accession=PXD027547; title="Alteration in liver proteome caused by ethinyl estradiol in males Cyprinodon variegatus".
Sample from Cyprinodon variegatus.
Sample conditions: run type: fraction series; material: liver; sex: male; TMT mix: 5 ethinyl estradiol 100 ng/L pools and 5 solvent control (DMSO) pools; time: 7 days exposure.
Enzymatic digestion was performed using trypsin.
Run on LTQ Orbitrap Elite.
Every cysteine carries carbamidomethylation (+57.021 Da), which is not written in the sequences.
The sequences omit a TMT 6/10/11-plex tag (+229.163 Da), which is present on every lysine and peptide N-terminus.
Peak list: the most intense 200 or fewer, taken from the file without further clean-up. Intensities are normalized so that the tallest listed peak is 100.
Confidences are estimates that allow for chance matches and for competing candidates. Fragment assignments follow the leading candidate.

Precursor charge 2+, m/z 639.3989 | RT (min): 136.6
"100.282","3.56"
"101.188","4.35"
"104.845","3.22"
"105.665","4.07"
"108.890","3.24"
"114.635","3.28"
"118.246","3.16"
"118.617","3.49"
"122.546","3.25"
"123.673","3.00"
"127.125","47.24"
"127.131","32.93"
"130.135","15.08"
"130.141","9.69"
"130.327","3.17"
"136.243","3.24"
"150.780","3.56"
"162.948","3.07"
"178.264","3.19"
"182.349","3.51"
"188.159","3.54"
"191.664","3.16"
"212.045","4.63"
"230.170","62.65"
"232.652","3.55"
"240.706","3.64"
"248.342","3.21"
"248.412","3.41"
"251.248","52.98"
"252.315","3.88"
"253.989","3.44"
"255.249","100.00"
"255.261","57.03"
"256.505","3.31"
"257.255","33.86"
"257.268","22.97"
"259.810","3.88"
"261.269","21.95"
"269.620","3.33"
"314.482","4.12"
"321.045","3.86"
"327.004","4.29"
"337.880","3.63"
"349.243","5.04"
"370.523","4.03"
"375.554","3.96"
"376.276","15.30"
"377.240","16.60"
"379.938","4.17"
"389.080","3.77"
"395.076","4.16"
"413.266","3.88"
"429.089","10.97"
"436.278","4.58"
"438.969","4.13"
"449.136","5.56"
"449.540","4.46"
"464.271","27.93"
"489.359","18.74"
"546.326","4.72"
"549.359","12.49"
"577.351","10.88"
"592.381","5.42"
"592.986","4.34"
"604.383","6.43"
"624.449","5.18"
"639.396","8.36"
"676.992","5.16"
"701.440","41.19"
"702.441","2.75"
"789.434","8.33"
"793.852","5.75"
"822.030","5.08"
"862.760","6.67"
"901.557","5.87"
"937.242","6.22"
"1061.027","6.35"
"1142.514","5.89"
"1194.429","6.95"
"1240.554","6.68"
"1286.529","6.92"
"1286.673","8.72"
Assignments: 376.28 y1 | 489.36 y2 | 604.38 y3 | 701.44 y4 | 901.56 y6 | 377.24 b1 | 464.27 b2 | 577.35 b3 | 789.43 b5 | 349.24 a1 | 436.28 a2 | 549.36 a3 | 639.40 p 2+ | 230.17 intact tag | 127.13 reporter ion | 127.13 reporter ion | 130.14 reporter ion | 130.14 reporter ion | 702.44 y4 M+1
Peptide call: FSIPDLK - 98%
Calculated mass: 1276.7797 Da
Explained intensity: 39%
Bond coverage: 6 of 6
Taxon: Cyprinodon variegatus
Measured neutral mass: 1276.783 Da